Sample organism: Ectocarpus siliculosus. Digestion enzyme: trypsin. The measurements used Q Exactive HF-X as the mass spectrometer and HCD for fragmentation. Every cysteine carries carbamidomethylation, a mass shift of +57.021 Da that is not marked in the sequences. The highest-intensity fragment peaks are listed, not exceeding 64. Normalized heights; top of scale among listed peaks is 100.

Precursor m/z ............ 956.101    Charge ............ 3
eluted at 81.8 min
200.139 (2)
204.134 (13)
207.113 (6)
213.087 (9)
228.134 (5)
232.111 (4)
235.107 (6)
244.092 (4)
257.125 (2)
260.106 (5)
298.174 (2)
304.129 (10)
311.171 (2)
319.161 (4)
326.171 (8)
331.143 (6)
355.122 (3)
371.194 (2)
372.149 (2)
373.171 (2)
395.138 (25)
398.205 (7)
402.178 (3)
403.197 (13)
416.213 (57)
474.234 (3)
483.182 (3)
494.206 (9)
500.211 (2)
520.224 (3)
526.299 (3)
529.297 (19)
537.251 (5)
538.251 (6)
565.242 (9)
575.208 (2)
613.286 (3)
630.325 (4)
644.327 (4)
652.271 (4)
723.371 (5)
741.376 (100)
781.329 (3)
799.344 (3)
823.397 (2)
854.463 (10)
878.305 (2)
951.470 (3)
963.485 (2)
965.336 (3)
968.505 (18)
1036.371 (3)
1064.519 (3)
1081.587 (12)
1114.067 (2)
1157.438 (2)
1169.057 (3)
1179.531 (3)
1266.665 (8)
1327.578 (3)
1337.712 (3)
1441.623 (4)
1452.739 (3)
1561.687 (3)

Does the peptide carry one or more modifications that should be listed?
No reportable modification.

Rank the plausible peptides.
AYCVASFDDGAEQDAGQLNIPDLPDGK, probability 99%

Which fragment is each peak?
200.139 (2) [internal LN-CO]
204.134 (13) [y2]
207.113 (6) [a2]
213.087 (9) [internal PD]
228.134 (5) [internal LN]
232.111 (4) [internal CV-CO]
235.107 (6) [b2]
244.092 (4) [internal QD]
257.125 (2) [internal AGQ]
260.106 (5) [internal CV]
298.174 (2) [?]
304.129 (10) [?]
311.171 (2) [?]
319.161 (4) [y3]
326.171 (8) [internal IPD]
331.143 (6) [internal CVA]
355.122 (3) [?]
371.194 (2) [y7²⁺]
372.149 (2) [internal QDAG]
373.171 (2) [?]
395.138 (25) [b3]
398.205 (7) [y4-H2O]
402.178 (3) [?]
403.197 (13) [?]
416.213 (57) [y4]
474.234 (3) [?]
483.182 (3) [?]
494.206 (9) [b4]
500.211 (2) [?]
520.224 (3) [?]
526.299 (3) [?]
529.297 (19) [y5]
537.251 (5) [a5]
538.251 (6) [internal PDLPD]
565.242 (9) [b5]
575.208 (2) [?]
613.286 (3) [?]
630.325 (4) [?]
644.327 (4) [y6]
652.271 (4) [b6]
723.371 (5) [y7-H2O]
741.376 (100) [y7]
781.329 (3) [b7-H2O]
799.344 (3) [b7]
823.397 (2) [?]
854.463 (10) [y8]
878.305 (2) [?]
951.470 (3) [y9-NH3]
963.485 (2) [?]
965.336 (3) [?]
968.505 (18) [y9]
1036.371 (3) [?]
1064.519 (3) [?]
1081.587 (12) [y10]
1114.067 (2) [?]
1157.438 (2) [?]
1169.057 (3) [?]
1179.531 (3) [?]
1266.665 (8) [y12]
1327.578 (3) [?]
1337.712 (3) [y13]
1441.623 (4) [?]
1452.739 (3) [y14]
1561.687 (3) [?]

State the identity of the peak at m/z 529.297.
The ion y5 gives the peak at m/z 529.297; it corresponds to the last 5 residues (LPDGK), charge 1+.

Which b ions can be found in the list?
b2, b3, b4, b5, b6 and b7.